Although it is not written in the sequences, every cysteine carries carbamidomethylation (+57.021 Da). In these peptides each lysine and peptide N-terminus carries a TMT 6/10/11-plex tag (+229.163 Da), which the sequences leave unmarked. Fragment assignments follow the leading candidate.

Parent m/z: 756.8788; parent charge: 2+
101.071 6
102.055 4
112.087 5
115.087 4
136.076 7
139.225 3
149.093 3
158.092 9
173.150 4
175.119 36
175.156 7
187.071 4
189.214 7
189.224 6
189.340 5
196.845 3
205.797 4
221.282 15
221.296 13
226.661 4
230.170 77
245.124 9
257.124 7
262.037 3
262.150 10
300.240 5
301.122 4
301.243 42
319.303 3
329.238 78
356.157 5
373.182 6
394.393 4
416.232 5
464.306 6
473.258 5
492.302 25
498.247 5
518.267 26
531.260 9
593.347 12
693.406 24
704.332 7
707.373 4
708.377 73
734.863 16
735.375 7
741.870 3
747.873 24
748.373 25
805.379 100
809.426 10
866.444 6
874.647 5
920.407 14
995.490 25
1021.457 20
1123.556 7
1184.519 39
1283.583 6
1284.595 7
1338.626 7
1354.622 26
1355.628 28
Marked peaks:
175.119  y1
262.150  y2
518.267  y4
704.332  y6
805.379  y7
920.407  y8
1021.457  y9
1184.519  y10
329.238  b1
492.302  b2
593.347  b3
708.377  b4
809.426  b5
866.444  b6
995.490  b7
1123.556  b8
1338.626  b10
158.092  y1-NH3
245.124  y2-NH3
373.182  y3-NH3
301.243  a1
464.306  a2
747.873  precursor-H2O(2+)
187.071  internal GE
257.124  internal QQ
101.071  imm. Q
102.055  imm. E
112.087  imm. R-NH3
136.076  imm. Y
230.170  tag ion
748.373  precursor-H2O(2+) 13C
Peptide: VYTN[Deamidated]TGEQQSR
Chance of being right: 99%
Share of listed intensity explained: 74%
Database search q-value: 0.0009

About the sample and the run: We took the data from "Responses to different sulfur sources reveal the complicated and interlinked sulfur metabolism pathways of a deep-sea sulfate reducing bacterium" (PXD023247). Taxonomy: Oceanidesulfovibrio marinus. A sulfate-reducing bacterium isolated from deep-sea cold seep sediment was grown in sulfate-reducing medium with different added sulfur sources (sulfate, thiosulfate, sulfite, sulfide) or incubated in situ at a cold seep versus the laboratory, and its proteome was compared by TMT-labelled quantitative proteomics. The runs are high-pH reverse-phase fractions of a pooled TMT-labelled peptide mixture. Recorded for this sample: run type: fraction series; strain: CS1; material: cells. Protease: trypsin. How were the spectra acquired? On Q Exactive Plus, using HCD.